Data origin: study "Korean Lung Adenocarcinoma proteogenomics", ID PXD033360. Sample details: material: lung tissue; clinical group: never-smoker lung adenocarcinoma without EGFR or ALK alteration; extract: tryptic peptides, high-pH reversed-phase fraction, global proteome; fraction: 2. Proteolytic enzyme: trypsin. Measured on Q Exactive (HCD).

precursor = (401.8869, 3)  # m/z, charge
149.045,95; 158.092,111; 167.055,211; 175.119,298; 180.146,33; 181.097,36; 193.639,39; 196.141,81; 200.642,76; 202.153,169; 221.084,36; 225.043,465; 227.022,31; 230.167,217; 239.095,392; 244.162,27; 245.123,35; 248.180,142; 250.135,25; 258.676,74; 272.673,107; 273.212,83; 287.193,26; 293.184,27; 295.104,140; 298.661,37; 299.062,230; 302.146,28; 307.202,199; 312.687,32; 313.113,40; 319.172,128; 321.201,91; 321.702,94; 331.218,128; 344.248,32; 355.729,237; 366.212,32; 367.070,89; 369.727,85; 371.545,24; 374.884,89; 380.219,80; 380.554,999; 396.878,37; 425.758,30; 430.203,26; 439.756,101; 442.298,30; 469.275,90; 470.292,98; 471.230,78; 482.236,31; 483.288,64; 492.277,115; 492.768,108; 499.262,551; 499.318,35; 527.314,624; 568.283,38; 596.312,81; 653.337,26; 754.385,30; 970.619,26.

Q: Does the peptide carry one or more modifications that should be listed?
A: Yes. Present: a TMT 6/10/11-plex tag on the N-terminus and oxidation on M6.

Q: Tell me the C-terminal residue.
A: Arginine, symbol R.

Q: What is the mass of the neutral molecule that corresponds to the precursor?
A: First m/z − 1.00728, then × 3: 1202.639 Da.

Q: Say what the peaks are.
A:
175.12,y1
319.17,y3
193.64,b1^2
244.16,b2^2
272.67,b3^2
321.20,b4^2
369.73,b5^2
158.09,y1-NH3
245.12,y2-NH3
302.15,y3-NH3
499.26,y5-CH4SO
596.31,y6-CH4SO
653.34,y7-CH4SO
754.39,y8-CH4SO
470.29,b2-NH3
527.31,b3-NH3
312.69,b4-NH3^2
380.55,precursor-CH4SO^3

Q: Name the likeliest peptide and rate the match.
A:
- [TMT6plex]-RTGPPM[Oxidation]GSR: 0.99

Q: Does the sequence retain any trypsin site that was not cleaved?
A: Cleavage did not occur after R1; the total is 1.

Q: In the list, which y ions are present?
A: y1 and y3.